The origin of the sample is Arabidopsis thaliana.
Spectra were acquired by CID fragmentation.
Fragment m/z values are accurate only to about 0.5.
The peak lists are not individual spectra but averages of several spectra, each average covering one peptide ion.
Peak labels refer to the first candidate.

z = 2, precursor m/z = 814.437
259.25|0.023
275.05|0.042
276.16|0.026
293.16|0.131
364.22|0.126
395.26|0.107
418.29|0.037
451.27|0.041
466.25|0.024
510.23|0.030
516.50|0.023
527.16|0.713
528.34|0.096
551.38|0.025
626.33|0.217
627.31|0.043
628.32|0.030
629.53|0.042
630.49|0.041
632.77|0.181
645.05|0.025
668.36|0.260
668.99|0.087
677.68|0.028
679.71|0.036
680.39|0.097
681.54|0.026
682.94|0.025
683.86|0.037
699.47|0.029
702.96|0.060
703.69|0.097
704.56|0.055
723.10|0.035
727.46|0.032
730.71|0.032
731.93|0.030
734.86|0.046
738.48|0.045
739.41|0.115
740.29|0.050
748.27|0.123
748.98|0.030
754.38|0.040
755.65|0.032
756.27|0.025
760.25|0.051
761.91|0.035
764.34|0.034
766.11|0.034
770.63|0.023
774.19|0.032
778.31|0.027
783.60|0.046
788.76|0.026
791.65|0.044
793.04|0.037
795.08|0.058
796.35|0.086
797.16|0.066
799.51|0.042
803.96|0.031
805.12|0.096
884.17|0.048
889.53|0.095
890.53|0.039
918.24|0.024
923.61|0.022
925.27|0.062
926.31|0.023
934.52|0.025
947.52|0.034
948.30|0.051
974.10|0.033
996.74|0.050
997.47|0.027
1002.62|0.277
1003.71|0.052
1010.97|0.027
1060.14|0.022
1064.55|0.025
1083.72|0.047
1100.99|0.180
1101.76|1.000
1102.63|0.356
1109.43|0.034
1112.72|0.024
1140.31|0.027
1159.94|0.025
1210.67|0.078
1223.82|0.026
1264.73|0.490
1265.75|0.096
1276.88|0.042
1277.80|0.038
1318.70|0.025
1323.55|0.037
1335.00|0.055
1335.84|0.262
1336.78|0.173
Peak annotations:
293.16	y2
364.22	y3
527.16	y4
626.33	y5
739.41	y6
1210.67	y11
418.29	b1
703.69	b4
889.53	b6
1002.62	b7
1101.76	b8
1264.73	b9
1335.84	b10
510.23	y4-NH3
1083.72	b8-H2O
528.34	y4 iso1
627.31	y5 iso1
704.56	b4 iso1
740.29	y6 iso1
890.53	b6 iso1
1003.71	b7 iso1
1102.63	b8 iso1
1265.75	b9 iso1
1336.78	b10 iso1
Candidate: (itraq8)-LTLADALVYAC(cam)N 99%
Residues the ladder does not order: T2-A4, D5-A6, C11-N12